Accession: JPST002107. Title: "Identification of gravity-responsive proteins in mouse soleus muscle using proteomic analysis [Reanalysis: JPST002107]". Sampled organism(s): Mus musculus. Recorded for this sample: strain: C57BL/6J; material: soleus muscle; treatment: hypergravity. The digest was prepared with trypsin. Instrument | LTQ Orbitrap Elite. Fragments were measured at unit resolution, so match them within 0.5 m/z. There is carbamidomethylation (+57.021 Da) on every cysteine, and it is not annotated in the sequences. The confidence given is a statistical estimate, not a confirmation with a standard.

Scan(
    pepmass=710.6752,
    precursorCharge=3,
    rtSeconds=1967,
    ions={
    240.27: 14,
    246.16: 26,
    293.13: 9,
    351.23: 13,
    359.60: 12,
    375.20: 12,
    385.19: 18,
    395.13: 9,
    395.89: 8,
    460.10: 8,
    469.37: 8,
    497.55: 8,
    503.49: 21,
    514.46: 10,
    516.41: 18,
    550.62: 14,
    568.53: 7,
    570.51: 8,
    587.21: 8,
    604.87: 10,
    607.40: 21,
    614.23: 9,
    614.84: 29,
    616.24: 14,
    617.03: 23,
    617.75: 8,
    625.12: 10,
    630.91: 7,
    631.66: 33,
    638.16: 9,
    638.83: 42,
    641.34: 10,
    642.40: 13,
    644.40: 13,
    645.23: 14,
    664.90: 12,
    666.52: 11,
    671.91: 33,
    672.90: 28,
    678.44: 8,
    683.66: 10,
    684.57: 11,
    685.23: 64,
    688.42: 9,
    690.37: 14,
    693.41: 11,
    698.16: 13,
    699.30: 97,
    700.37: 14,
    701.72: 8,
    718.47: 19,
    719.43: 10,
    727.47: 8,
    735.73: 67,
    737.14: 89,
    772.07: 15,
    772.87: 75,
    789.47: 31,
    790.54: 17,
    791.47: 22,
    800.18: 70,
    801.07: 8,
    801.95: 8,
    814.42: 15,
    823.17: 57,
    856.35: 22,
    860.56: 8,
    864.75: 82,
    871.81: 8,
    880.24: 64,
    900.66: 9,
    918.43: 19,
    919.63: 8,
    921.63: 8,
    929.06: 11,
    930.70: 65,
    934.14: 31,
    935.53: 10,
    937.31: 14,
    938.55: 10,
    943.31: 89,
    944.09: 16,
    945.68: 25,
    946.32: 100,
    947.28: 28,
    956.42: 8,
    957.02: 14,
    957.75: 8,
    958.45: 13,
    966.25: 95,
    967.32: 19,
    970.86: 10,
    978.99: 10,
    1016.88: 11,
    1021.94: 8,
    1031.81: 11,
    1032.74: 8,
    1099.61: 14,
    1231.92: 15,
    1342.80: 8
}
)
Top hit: (-17.03)-QKYEETHAELEASQKEAR - confident, 99%
PTMs: cyclisation to pyroglutamate on the N-terminus; Molecular formula: C90H140N26O34; Theoretical neutral mass: 2129.0025 Da; Matched intensity: 34%; Protein match: Myosin-2 (Myh2, G3UW82); Organism: Mus musculus; Observed mass: 2129.004 Da
Annotation: 240.27 -> b2 | 246.16 -> y2 | 375.20 -> y3 | 385.19 -> b3-H2O | 460.10 -> y8++ | 503.49 -> y4 | 516.41 -> y9++ | 550.62 -> b9++ | 685.23 -> y12++ | 718.47 -> y6 | 719.43 -> y6 13C | 735.73 -> y13++ | 789.47 -> y7 | 790.54 -> y7 13C | 800.18 -> y14++ | 814.42 -> b14++ | 864.75 -> y15++ | 918.43 -> y8 | 934.14 -> b16-H2O++ | 943.31 -> b16++ | 946.32 -> y16++ | 1099.61 -> b9